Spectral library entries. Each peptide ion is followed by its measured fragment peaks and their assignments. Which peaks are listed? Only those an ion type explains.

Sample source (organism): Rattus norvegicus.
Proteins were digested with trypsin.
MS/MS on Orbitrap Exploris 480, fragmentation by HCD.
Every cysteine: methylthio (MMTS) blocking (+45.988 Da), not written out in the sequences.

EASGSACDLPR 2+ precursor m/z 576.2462
131.0806 = 25% <AS-CO internal>
159.0766 = 25% <AS internal>
173.0918 = 59% <a2>
175.1192 = 39% <y1>
183.0760 = 34% <b2-H2O>
201.0867 = 30% <b2>
272.1717 = 57% <y2>
385.2563 = 52% <y3>
500.2811 = 36% <y4>
649.2784 = 100% <y5>
720.3077 = 80% <y6>
807.3484 = 52% <y7>
864.3671 = 56% <y8>
951.4016 = 96% <y9>
Match confidence: 0.99

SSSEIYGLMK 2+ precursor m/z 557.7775
129.1024 = 16% <y1-H2O>
147.0765 = 76% <a2>
147.1128 = 26% <y1>
157.0603 = 16% <b2-H2O>
175.0713 = 59% <b2>
189.0874 = 19% <SE-CO internal>
199.0714 = 14% <SE-H2O internal>
217.0820 = 31% <SE internal>
244.0927 = 29% <b3-H2O>
278.1535 = 28% <y2>
334.1752 = 15% <IYG internal>
373.1344 = 15% <b4-H2O>
391.1465 = 13% <b4>
448.2590 = 41% <y4>
611.3212 = 100% <y5>
724.4066 = 89% <y6>
853.4486 = 41% <y7>
940.4818 = 89% <y8>
Match confidence: 0.99